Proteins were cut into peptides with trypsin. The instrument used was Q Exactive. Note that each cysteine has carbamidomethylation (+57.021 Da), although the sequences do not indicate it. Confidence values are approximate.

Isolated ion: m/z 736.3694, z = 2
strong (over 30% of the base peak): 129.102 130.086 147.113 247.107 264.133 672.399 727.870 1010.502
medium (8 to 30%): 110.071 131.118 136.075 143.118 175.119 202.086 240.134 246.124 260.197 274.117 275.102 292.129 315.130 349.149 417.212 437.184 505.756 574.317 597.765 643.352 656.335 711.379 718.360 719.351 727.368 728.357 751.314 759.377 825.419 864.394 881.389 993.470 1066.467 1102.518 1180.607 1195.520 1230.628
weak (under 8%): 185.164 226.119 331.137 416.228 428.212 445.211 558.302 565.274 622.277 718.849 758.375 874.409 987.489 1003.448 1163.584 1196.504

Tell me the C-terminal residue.
The residue is lysine (K).

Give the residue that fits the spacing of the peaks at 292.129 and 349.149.
A gap of 57.020 fits glycine (G), residue mass 57.021.

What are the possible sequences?
QYGIGQNHGQEIK
Certainty: near certain, 99%

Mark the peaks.
y1	147.113
y2	260.197
y5	574.317
y6	711.379
y7	825.419
y9	1010.502
y9^2+	505.756
y11	1180.607
b2	292.129
b3	349.149
y1-18	129.102
y1-17	130.086
y9-17	993.470
y11-17	1163.584
b2-18	274.117
b2-17	275.102
b3-18	331.137
b4-17	445.211
b8-17	881.389
b10-17	1066.467
b11-17	1195.520
b11-18^2+	597.765
a2	264.133
prec-18^2+	727.368
GQE internal	315.130
GQEI internal	428.212
immonium H	110.071
immonium Y	136.075
prec-18^2+ 13C	727.870

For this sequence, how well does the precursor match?
Compared with the calculated m/z (736.3680), the error amounts to +1.8 ppm.

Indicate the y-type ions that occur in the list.
y1, y2, y5, y6, y7, y9 and y11.

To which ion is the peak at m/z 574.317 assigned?
At m/z 574.317: y5, corresponding to the last 5 residues (GQEIK), charge 1+.

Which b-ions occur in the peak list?
b2 and b3.